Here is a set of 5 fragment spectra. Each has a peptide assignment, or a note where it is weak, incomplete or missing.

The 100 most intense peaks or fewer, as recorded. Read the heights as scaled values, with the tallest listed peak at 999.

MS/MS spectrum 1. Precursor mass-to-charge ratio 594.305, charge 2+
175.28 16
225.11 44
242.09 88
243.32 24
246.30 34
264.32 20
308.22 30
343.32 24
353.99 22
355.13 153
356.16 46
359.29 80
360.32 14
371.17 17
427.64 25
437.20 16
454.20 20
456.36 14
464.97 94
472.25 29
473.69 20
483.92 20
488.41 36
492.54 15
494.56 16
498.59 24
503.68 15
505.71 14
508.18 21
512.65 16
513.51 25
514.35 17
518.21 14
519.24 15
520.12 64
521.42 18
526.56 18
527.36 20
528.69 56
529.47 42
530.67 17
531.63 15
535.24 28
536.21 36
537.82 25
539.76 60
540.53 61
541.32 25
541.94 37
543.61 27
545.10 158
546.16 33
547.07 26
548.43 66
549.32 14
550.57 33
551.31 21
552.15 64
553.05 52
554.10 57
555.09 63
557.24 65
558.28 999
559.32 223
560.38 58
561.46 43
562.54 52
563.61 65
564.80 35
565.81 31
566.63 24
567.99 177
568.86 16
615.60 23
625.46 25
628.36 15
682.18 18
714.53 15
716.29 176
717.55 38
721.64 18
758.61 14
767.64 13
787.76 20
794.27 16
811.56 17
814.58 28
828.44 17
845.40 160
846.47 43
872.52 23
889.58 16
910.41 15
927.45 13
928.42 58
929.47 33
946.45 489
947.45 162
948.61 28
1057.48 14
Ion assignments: b2-17 = 225.11, b2 = 242.09, y3 = 359.29, y3+i = 360.32, b4-18 = 454.20, y8-18^2 = 464.97, b4 = 472.25, y4 = 545.10, y4+i = 546.16, a5 = 558.28, y6 = 716.29, y7 = 845.40, y7+i = 846.47, y8-18 = 928.42, y8 = 946.45, y8+i = 947.45
ID: LQTENGE[Carbamidomethyl]LAR [low, 45%]; else none of these [low, 55%]

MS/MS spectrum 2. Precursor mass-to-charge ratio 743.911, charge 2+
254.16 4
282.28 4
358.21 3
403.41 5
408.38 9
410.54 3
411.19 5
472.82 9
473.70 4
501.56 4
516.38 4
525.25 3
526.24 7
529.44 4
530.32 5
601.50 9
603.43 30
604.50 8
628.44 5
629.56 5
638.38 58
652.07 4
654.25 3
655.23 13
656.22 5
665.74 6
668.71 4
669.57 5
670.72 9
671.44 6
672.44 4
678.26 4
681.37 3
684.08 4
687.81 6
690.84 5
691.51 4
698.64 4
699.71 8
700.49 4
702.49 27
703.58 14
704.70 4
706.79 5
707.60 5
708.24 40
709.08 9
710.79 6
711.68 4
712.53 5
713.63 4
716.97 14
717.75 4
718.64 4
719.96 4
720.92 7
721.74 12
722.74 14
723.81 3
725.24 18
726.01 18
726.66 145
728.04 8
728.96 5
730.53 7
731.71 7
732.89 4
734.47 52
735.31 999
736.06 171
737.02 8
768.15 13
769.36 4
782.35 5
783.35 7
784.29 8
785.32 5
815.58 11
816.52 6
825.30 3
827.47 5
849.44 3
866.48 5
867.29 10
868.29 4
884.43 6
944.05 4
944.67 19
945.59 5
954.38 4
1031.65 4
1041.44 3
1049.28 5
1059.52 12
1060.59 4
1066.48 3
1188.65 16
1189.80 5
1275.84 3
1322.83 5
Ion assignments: y5 = 603.43, y5+i = 604.50, y6 = 702.49, y6+i = 703.58, precursor-18^2 = 735.31
ID: [Carbamidomethyl]-QLEDELVSLQKK [moderate, 65%]; else none of these [very low, 35%]

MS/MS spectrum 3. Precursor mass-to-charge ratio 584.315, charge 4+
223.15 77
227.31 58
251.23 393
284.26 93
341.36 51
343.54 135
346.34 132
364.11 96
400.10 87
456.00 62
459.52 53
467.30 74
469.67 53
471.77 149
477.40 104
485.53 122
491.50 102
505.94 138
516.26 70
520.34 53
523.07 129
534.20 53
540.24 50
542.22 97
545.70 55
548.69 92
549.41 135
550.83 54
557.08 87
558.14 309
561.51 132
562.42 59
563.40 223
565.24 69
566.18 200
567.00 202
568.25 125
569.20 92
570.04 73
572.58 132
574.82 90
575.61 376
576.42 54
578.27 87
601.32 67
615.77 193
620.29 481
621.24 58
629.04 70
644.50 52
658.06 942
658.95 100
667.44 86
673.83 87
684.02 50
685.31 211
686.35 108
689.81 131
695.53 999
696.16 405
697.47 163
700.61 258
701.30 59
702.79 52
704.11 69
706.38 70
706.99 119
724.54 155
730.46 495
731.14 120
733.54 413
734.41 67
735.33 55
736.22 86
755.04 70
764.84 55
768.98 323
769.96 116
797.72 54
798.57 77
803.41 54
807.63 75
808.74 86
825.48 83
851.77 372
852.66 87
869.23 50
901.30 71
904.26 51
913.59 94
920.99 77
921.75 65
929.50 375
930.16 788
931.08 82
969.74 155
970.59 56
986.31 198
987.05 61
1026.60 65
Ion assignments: a2 = 223.15, b2 = 251.23, b3 = 364.11, y13^3 = 471.77, b4 = 477.40, b5 = 534.20, b11^2 or y16^3 = 568.25, y18^3 = 620.29, y12^2 = 629.04, y19^3 = 658.06, y6 = 685.31, y6+i = 686.35, y20^3 = 695.53, y13^2 = 706.99, b21^3 = 730.46, b14^2 = 733.54, b15^2 = 768.98, y7 = 798.57, b16^2 = 825.48, y16^2 = 851.77, b17-18^2 = 913.59, y18^2 = 929.50, y19^2 = 986.31
ID: HLIIGVSSDRGLC[Carbamidomethyl]GAIH[Carbamidomethyl]SSVAK [moderate, 70%]; else none of these [very low, 30%]

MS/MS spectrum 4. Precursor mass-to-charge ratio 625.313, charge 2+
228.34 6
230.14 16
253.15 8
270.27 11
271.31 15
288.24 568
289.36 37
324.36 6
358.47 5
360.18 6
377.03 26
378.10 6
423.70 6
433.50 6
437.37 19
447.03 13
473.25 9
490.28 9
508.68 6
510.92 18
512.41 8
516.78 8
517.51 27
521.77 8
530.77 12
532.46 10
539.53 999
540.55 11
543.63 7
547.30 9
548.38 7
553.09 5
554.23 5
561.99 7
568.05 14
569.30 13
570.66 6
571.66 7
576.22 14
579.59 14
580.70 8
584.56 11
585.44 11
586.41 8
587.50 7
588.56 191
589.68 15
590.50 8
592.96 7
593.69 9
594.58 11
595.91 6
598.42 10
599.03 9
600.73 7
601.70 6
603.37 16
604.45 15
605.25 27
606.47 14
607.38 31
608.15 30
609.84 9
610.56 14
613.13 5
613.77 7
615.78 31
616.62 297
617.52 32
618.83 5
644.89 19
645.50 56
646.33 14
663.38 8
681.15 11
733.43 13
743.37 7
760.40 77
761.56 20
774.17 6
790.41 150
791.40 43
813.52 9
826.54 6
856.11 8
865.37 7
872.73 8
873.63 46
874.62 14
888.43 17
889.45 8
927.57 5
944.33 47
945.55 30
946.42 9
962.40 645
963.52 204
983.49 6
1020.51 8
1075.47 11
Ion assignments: y2 = 288.24, b3 = 377.03, b3+i = 378.10, y4 = 517.51, y9^2 = 539.53, b5 = 605.25, precursor-18^2 = 616.62, y5 = 645.50, y5+i = 646.33, y6 = 760.40, y6+i = 761.56, y7 = 873.63, y7+i = 874.62, b8-18 = 944.33, b8 = 962.40, b8+i = 963.52
ID: [Carbamidomethyl]-DGFIDKNDLR [moderate, 70%]; else none of these [very low, 30%]

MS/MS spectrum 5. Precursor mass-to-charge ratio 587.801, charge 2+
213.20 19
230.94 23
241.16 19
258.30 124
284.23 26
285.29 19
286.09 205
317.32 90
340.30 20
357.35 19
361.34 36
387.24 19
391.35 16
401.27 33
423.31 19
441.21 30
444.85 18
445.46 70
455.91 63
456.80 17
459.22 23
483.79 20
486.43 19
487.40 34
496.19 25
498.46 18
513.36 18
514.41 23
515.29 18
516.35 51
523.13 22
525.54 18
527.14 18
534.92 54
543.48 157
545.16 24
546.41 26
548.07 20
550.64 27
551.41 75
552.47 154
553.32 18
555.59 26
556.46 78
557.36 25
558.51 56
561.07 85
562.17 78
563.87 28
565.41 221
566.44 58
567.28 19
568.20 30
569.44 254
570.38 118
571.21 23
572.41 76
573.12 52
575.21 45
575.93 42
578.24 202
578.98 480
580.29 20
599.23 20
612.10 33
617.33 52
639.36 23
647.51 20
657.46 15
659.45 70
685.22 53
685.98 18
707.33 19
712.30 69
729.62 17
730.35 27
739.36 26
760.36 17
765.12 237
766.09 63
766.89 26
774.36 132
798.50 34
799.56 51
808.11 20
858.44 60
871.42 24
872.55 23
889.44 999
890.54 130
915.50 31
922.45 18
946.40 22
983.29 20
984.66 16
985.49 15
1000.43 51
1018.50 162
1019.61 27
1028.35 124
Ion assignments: a2 = 258.30, b2 = 286.09, y3 = 317.32, b3 = 401.27, precursor-18^2 = 578.98, b5 = 617.33, y6 = 659.45, b6-18 = 712.30, b6 = 730.35, y7 = 774.36, b7 = 858.44, y8-18 = 871.42, y8 = 889.44, y8+i = 890.54, b8 = 915.50, y9 = 1018.50, y9+i = 1019.61, b9 = 1028.35
ID: [Carbamidomethyl]-VEDDTLQGLK [moderate, 80%]; else none of these [very low, 20%]

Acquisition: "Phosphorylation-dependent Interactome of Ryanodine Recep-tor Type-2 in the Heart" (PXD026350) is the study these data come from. Organism: Mus musculus. Conditions of this sample: material: heart ventricle lysate; treatment: no antibody (beads only). Peptides were produced with trypsin as the protease. MS2 spectra: CID, acquired on LTQ Orbitrap Discovery. Fragment masses are of low resolution, good to about 0.5 m/z.